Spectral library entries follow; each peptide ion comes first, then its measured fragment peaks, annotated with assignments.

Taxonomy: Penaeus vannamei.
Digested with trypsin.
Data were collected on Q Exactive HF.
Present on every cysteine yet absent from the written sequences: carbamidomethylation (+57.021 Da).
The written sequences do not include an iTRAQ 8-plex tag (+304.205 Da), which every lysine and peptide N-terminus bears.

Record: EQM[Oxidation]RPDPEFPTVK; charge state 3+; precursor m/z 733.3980
m/z 110.072, intensità 182
m/z 133.043, intensità 34
m/z 136.076, intensità 111
m/z 139.086, intensità 108
m/z 141.093, intensità 159
m/z 143.099, intensità 112
m/z 143.110, intensità 56
m/z 145.099, intensità 201
m/z 145.110, intensità 56
m/z 147.110, intensità 136
m/z 149.116, intensità 76
m/z 156.077, intensità 36
m/z 157.097, intensità 74
m/z 158.081, intensità 34
m/z 158.108, intensità 34
m/z 159.104, intensità 82
m/z 160.088, intensità 56
m/z 161.110, intensità 47
m/z 162.094, intensità 35
m/z 163.111, intensità 143
m/z 169.097, intensità 38
m/z 175.119, intensità 172
m/z 181.097, intensità 46
m/z 188.110, intensità 41
m/z 201.181, intensità 482
m/z 203.183, intensità 150
m/z 205.190, intensità 87
m/z 219.192, intensità 381
m/z 221.194, intensità 160
m/z 223.200, intensità 62
m/z 227.101, intensità 35
m/z 253.079, intensità 49
m/z 305.208, intensità 166 "intact tag"
m/z 306.182, intensità 37
m/z 323.217, intensità 136
m/z 362.230, intensità 61
m/z 374.224, intensità 41
m/z 374.744, intensità 51 "y4 2+"
m/z 376.242, intensità 36
m/z 389.254, intensità 40
m/z 401.228, intensità 45
m/z 404.276, intensità 65
m/z 417.288, intensità 35
m/z 418.290, intensità 364
m/z 420.236, intensità 41
m/z 434.252, intensità 146 "b1"
m/z 444.282, intensità 41
m/z 451.315, intensità 372 "y1"
m/z 459.246, intensità 41
m/z 468.268, intensità 42
m/z 471.275, intensità 52
m/z 489.329, intensità 136
m/z 506.766, intensità 44
m/z 507.267, intensità 1000
m/z 508.264, intensità 76
m/z 539.267, intensità 660 "b6 2+"
m/z 548.367, intensità 42
m/z 550.383, intensità 58 "y2"
m/z 562.310, intensità 42 "b2"
m/z 607.269, intensità 35
m/z 614.381, intensità 46
m/z 617.389, intensità 118
m/z 620.312, intensità 92
m/z 626.048, intensità 42
m/z 651.431, intensità 35 "y3"
m/z 652.313, intensità 75 "b8 2+"
m/z 675.282, intensità 94
m/z 679.853, intensità 41
m/z 693.849, intensità 51
m/z 709.329, intensità 52
m/z 711.724, intensità 35
m/z 712.062, intensità 509 "precursor-CH4SO 3+"
m/z 715.438, intensità 38
m/z 716.433, intensità 82
m/z 719.032, intensità 40
m/z 723.857, intensità 40
m/z 724.365, intensità 42
m/z 728.365, intensità 34
m/z 729.397, intensità 51
m/z 748.487, intensità 185 "y4"
m/z 783.896, intensità 47
m/z 793.411, intensità 43
m/z 817.438, intensità 50
m/z 834.398, intensità 37
m/z 849.414, intensità 34
m/z 871.426, intensità 49
m/z 895.549, intensità 57 "y5"
m/z 903.466, intensità 48
m/z 915.489, intensità 126
m/z 947.482, intensità 113
m/z 958.488, intensità 100
m/z 959.479, intensità 65
m/z 987.537, intensità 79
m/z 991.004, intensità 49
m/z 996.541, intensità 124
m/z 1013.532, intensità 112 "b6-CH4SO"
m/z 1028.527, intensità 38
m/z 1077.532, intensità 46 "b6"
m/z 1121.646, intensità 307 "y7"
m/z 1160.553, intensità 110
Match probability: 0.99

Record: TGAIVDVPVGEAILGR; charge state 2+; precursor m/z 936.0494
m/z 110.071, intensità 67
m/z 112.087, intensità 34 "imm. R-NH3"
m/z 136.076, intensità 95
m/z 141.092, intensità 86
m/z 143.101, intensità 121
m/z 143.109, intensità 91
m/z 145.099, intensità 263
m/z 145.110, intensità 64
m/z 147.109, intensità 87
m/z 149.116, intensità 40
m/z 157.096, intensità 43 "internal VG"
m/z 158.092, intensità 36 "y1-NH3"
m/z 159.091, intensità 84
m/z 163.110, intensità 106
m/z 175.118, intensità 203 "y1"
m/z 188.151, intensità 36
m/z 197.128, intensità 41 "internal VP"
m/z 201.182, intensità 432
m/z 203.182, intensità 102
m/z 205.190, intensità 57
m/z 210.025, intensità 37
m/z 219.191, intensità 275
m/z 221.194, intensità 92
m/z 223.200, intensità 52
m/z 232.140, intensità 91 "y2"
m/z 253.078, intensità 158
m/z 254.148, intensità 39 "internal PVG"
m/z 255.086, intensità 45
m/z 258.108, intensità 47 "internal GEA"
m/z 294.144, intensità 42
m/z 305.207, intensità 138
m/z 312.156, intensità 51 "internal DVP"
m/z 316.131, intensità 76
m/z 323.217, intensità 44
m/z 328.195, intensità 52 "y3-NH3"
m/z 345.221, intensità 80 "y3"
m/z 362.226, intensità 149
m/z 376.241, intensità 97
m/z 383.185, intensità 111
m/z 384.234, intensità 36
m/z 388.246, intensità 260
m/z 406.257, intensità 263 "b1"
m/z 411.223, intensità 58 "internal VDVP"
m/z 412.227, intensità 62
m/z 418.290, intensità 64
m/z 429.216, intensità 50
m/z 445.267, intensità 74 "b2-H2O"
m/z 451.311, intensità 149
m/z 454.229, intensità 71 "internal PVGEA"
m/z 463.280, intensità 194 "b2"
m/z 468.241, intensità 81
m/z 489.325, intensità 35
m/z 506.320, intensità 181 "a3"
m/z 516.306, intensità 46 "b3-H2O"
m/z 522.348, intensità 47
m/z 529.345, intensità 227 "y5"
m/z 531.371, intensità 40
m/z 533.316, intensità 35
m/z 534.316, intensità 563 "b3"
m/z 546.349, intensità 38
m/z 567.313, intensità 62 "internal PVGEAI"
m/z 593.384, intensità 33
m/z 615.781, intensità 43
m/z 619.410, intensità 91 "a4"
m/z 629.390, intensità 36 "b4-H2O"
m/z 647.399, intensità 387 "b4"
m/z 664.429, intensità 34
m/z 665.426, intensità 41
m/z 680.396, intensità 42
m/z 689.312, intensità 37
m/z 715.412, intensità 101 "y7"
m/z 720.419, intensità 58
m/z 746.471, intensità 145 "b5"
m/z 823.475, intensità 88
m/z 843.483, intensità 49 "b6-H2O"
m/z 860.495, intensità 35
m/z 861.494, intensità 546 "b6"
m/z 894.507, intensità 58 "y9-NH3"
m/z 903.456, intensità 40
m/z 911.530, intensità 642 "y9"
m/z 927.046, intensità 181 "precursor-H2O 2+"
m/z 960.565, intensità 287 "b7"
m/z 1010.598, intensità 1000 "y10"
m/z 1093.528, intensità 181
m/z 1125.622, intensità 278 "y11"
m/z 1206.616, intensità 98
m/z 1213.655, intensità 34
m/z 1214.655, intensità 54
m/z 1224.688, intensità 278 "y12"
m/z 1230.562, intensità 55
m/z 1337.780, intensità 184 "y13"
m/z 1408.818, intensità 80 "y14"
m/z 1465.830, intensità 290 "y15"
m/z 1522.872, intensità 36
m/z 1566.882, intensità 611
m/z 1652.915, intensità 83
m/z 1710.965, intensità 79
m/z 1727.010, intensità 37
m/z 1727.990, intensità 44
m/z 1728.973, intensità 138
Match probability: 0.99